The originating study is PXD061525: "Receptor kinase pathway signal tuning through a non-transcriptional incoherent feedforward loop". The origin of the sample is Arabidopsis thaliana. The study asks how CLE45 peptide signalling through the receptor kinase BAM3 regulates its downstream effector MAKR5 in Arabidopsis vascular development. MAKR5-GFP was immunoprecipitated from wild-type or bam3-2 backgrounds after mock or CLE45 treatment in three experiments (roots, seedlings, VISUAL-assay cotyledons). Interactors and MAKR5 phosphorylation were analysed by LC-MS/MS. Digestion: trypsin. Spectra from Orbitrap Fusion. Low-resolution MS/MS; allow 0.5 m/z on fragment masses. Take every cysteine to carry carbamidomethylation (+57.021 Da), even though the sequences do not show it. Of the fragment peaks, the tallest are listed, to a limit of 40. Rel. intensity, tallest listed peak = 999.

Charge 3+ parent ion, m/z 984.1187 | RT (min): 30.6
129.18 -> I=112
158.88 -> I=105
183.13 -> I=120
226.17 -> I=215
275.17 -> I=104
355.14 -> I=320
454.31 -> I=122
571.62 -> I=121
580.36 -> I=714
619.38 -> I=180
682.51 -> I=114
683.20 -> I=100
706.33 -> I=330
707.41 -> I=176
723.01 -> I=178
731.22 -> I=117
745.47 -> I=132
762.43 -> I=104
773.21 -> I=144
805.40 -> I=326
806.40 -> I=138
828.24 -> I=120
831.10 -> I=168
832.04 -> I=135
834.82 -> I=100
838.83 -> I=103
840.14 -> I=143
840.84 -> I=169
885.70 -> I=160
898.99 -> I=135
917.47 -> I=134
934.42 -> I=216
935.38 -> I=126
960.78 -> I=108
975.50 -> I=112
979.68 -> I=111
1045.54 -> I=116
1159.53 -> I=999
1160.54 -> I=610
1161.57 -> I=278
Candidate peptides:
* ASSDQTTASEQKEVTDIPQEVSGGDDGAK | very likely, 90%
PTMs: none
Error: +0.7 ppm
Explained intensity: 62%
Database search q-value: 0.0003
Assignments: y12 at 1159.53; y12^2 at 580.36; y12 13C at 1160.54; y8 at 706.33; y9 at 805.40; y10 at 934.42; y7 at 619.38; b14-H2O^2 at 723.01; y8 13C at 707.41; b16-H2O^2 at 831.10; b16^2 at 840.14; y9 13C at 806.40; y10-NH3 at 917.47; y10 13C at 935.38; y11-NH3 at 1045.54; b13^2 at 682.51; y28^3 at 960.78; y3 at 275.17; b8 at 762.43